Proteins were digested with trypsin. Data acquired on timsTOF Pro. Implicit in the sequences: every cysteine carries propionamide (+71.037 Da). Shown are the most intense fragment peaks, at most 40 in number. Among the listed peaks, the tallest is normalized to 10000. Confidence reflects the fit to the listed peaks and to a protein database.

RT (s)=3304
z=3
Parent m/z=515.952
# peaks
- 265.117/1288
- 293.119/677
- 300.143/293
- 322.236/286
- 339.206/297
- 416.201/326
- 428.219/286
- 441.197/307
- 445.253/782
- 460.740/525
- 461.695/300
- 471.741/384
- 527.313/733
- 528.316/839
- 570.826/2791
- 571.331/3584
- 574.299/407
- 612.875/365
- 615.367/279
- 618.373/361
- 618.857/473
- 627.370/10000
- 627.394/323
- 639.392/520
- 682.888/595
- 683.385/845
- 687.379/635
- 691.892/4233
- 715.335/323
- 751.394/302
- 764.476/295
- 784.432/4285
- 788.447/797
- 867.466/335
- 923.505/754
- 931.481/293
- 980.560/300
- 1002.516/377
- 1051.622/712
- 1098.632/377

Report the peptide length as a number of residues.
Its length is 13 residues.

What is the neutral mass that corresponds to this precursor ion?
That works out to 1544.834 Da: (m/z − 1.00728) × 3.

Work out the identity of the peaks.
ion	m/z
y4	445.25
y5 +E	574.30
y6 +I	687.38
y7 +P	784.43
y9++ +LR	527.31
y10++ +S	570.83
y11++ +L	627.37
y12++ +E	691.89
y8-NH3	923.51
y11-NH3++	618.86
y12-H2O++	682.89
y12-NH3++	683.39
a2	265.12
y10++ isotope	571.33

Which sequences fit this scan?
YELSLRPIEGNVR 0.99

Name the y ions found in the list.
y4, y5, y6, y7, y9, y10, y11 and y12.

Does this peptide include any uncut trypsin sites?
Zero.

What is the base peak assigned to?
You are looking at y11++ at m/z 627.370, which corresponds to the last 11 residues (LSLRPIEGNVR), charge 2+.